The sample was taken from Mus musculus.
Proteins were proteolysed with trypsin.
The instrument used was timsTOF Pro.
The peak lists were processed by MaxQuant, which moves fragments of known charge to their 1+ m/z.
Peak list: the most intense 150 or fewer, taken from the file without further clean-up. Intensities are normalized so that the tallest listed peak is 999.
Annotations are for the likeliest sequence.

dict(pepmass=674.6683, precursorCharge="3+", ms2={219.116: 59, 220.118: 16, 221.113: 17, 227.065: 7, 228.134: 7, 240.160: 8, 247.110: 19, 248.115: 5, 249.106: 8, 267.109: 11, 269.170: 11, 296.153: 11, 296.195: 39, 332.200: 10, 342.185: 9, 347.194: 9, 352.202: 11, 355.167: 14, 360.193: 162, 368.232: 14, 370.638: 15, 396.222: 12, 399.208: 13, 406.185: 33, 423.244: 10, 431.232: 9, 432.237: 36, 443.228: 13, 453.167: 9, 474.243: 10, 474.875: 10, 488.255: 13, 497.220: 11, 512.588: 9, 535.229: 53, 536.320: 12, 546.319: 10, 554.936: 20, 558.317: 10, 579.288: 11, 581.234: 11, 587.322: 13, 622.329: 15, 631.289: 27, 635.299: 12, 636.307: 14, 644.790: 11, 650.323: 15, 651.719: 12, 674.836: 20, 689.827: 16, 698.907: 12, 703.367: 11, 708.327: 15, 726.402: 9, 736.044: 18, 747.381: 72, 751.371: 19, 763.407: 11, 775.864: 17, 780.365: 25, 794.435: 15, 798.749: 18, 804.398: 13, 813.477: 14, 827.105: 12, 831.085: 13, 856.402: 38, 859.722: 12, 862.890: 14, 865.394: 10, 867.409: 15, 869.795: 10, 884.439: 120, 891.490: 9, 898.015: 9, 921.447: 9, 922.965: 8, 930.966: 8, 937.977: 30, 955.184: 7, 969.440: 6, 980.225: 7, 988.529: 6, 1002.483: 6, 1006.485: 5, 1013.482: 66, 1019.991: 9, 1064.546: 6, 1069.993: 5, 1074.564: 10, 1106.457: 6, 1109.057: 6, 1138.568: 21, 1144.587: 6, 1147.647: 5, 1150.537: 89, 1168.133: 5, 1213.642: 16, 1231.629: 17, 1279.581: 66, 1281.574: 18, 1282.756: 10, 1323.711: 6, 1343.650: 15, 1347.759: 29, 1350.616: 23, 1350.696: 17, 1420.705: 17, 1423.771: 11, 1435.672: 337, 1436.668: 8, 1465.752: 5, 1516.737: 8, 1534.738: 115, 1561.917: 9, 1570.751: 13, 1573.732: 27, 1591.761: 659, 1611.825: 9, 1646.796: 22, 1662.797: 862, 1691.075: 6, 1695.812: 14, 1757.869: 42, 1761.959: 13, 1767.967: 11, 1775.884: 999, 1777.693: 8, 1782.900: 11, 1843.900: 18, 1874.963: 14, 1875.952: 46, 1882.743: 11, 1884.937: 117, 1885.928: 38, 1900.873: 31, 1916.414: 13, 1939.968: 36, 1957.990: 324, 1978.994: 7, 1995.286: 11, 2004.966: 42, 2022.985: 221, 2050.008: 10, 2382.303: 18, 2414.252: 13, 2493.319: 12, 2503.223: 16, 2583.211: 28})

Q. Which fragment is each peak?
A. a(2) = 219.12 | a(2) iso1 = 220.12 | int(AGV) = 228.13 | b(2) = 247.11 | b(2) iso1 = 248.12 | int(EH) = 267.11 | b(3)-64 = 296.20 | a(3) = 332.20 | b(3)-18 = 342.19 | b(3) = 360.19 | y(3) = 406.19 | b(4) = 431.23 | b(5) = 488.26 | y(4) = 535.23 | y(15)^3 = 554.94 | b(6) = 587.32 | y(10)-18^2 = 631.29 | y(11)^2 = 689.83 | y(6) = 747.38 | y(7)-17 = 867.41 | y(7) = 884.44 | y(17)^2 = 937.98 | y(8) = 1013.48 | y(9) = 1150.54 | y(10) = 1279.58 | b(14)-64 = 1423.77 | y(12) = 1435.67 | y(12) iso1 = 1436.67 | y(13)-18 = 1516.74 | y(13) = 1534.74 | y(14) = 1591.76 | y(15) = 1662.80 | y(16)-18 = 1757.87 | y(16) = 1775.88 | y(17) = 1874.96

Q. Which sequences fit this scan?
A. M(+15.99)VLAGVGVEHEHLVEC(+57.02)AR [confident]